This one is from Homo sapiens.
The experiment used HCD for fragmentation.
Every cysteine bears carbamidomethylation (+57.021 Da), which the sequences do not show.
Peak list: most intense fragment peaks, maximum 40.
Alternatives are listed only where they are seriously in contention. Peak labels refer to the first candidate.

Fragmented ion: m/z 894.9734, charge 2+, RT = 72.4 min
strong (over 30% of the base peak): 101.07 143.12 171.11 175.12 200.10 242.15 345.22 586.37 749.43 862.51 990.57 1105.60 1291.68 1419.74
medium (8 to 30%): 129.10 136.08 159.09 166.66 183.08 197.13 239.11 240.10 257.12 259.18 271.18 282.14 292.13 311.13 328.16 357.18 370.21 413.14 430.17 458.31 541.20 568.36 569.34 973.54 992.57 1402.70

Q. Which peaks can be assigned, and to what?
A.
mz,ion
101.07,imm. Q
136.08,imm. Y
143.12,a2
159.09,imm. W
171.11,b2
175.12,y1
200.10,internal AQ
242.15,b3
257.12,internal QQ
271.18,y2-NH3
292.13,internal YQ
328.16,internal AQQ
345.22,y3
357.18,internal DQL
370.21,b4
430.17,internal QWD
458.31,y4
569.34,y5-NH3
586.37,y5
749.43,y6
862.51,y7
973.54,y8-NH3
990.57,y8
1105.60,y9
1291.68,y10
1402.70,y11-NH3
1419.74,y11

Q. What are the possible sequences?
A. {"GLAQQWDQLYQLGLR": "99%"}

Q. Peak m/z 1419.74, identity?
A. The peak at m/z 1419.74 belongs to y11, i.e. the last 11 residues (QWDQLYQLGLR), charge 1+.

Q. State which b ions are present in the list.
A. b2, b3 and b4.

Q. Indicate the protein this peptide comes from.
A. Spectrin alpha chain, erythrocytic 1 (SPTA1, P02549), residues 2237 to 2251.